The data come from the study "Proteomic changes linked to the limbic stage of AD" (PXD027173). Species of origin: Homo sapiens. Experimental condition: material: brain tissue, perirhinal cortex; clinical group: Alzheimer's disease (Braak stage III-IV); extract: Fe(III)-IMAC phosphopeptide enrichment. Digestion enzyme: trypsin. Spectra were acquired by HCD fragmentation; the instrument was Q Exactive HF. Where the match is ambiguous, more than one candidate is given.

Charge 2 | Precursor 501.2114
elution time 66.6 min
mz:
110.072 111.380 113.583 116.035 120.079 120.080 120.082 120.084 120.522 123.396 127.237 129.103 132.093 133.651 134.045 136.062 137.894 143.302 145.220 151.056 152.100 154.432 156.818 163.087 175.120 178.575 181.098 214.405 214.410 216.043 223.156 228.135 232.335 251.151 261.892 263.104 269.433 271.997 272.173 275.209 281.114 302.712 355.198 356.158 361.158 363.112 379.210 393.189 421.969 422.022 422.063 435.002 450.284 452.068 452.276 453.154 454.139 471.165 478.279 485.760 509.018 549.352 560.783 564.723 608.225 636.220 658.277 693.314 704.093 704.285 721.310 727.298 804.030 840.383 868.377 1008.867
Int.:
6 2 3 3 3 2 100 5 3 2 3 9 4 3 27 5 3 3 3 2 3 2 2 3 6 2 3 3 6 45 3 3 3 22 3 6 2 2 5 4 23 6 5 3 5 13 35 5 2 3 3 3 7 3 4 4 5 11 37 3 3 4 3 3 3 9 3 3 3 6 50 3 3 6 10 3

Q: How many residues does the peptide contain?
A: It has 7 residues.

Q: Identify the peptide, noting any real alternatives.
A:
- LHQVY[Phospho]FD (0.95)

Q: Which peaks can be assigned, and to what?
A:
- y1, 134.05
- y2, 281.11
- b2, 251.15
- b3, 379.21
- b4, 478.28
- b5, 721.31
- b5++, 361.16
- b6, 868.38
- y1-H2O, 116.04
- y2-H2O, 263.10
- b5-NH3, 704.29
- a2, 223.16
- a4, 450.28
- a5, 693.31
- a6, 840.38
- internal QV, 228.14
- internal QVY[Phospho], 471.17
- internal HQVY[Phospho], 608.23
- immonium H, 110.07
- immonium F, 120.08
- immonium Y(ph), 216.04

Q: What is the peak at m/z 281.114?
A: The ion y2 gives the peak at m/z 281.114; it corresponds to the last 2 residues (FD), charge 1+.